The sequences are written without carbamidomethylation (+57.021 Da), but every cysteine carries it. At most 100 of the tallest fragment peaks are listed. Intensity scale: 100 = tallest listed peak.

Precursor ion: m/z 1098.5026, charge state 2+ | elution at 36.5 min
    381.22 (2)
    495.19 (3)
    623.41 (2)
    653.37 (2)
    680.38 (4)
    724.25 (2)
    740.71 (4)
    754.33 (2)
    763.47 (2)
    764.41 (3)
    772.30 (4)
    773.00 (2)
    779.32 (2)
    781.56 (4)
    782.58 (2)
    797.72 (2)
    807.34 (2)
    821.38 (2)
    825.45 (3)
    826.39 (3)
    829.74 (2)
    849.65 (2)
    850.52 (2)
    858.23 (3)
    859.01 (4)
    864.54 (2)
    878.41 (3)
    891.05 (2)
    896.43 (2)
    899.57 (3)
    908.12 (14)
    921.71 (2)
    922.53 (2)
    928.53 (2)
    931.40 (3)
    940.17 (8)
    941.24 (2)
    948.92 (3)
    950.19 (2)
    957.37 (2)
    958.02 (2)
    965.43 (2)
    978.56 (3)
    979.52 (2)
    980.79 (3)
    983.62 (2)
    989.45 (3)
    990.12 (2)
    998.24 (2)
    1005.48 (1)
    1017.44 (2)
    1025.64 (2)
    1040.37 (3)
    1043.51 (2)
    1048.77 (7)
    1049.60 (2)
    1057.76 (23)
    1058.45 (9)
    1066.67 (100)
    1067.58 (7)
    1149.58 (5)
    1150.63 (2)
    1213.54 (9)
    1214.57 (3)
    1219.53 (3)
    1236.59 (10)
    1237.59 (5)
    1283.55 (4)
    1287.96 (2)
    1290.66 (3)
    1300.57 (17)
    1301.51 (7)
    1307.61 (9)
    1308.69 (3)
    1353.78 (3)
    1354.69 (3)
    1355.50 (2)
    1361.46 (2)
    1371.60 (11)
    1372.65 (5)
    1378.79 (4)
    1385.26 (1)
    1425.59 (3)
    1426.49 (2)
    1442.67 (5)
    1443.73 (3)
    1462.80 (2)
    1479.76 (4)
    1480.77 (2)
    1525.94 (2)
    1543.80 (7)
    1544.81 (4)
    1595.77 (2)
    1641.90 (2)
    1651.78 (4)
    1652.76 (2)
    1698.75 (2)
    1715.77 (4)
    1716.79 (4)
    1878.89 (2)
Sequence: FAVYGDTAASGNNM[Oxidation]TGKNFSK [99%]
Elemental formula: C94H142N26O33S
Theoretical neutral mass: 2194.9953 Da
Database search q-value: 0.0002
Source protein: Tubulin polymerization promoting protein family member 2 (TPPP2, A0A8V0YA00)
Residues: 11-31
Protein's organism: Gallus gallus
Observed mass: 2194.991 Da
Fragment annotation:
381.22: y3
495.19: y4
653.37: b6
680.38: y6
764.41: y7-NH3
781.56: y7
782.58: y7 isotope
807.34: b8-H2O
825.45: b8
878.41: b9-H2O
896.43: b9
928.53: y8
965.43: b10-H2O
989.45: y19^2
1040.37: b11
1213.54: y11
1214.57: y11 isotope
1283.55: y12-NH3
1300.57: y12
1301.51: y12 isotope
1354.69: y13-NH3
1355.50: y13-NH3 isotope
1371.60: y13
1372.65: y13 isotope
1425.59: y14-NH3
1426.49: y14-NH3 isotope
1442.67: y14
1443.73: y14 isotope
1543.80: y15
1544.81: y15 isotope
1715.77: y17
1716.79: y17 isotope

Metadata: Sample species: Gallus gallus. The sample: material: spermatozoa. Digestion of the proteins employed trypsin. Measured on LTQ Orbitrap Velos. Fragment tolerance: 0.5 m/z.